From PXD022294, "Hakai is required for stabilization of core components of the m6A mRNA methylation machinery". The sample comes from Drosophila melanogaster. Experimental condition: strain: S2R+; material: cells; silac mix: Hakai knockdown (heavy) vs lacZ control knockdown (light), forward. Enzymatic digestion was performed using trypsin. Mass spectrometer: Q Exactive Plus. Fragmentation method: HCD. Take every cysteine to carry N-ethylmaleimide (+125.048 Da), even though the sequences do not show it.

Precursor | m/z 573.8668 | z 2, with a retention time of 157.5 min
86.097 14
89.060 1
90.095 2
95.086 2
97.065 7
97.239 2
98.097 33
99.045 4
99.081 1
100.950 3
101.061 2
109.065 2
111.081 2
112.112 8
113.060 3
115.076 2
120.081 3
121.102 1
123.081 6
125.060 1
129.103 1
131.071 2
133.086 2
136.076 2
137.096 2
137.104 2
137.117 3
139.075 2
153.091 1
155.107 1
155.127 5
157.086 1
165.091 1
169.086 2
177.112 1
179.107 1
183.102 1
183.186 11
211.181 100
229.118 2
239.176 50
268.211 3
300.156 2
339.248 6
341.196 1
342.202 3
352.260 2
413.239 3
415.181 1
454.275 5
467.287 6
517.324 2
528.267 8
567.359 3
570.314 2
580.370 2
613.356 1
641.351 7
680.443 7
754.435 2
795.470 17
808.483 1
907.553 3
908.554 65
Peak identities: -
Assignment: unassigned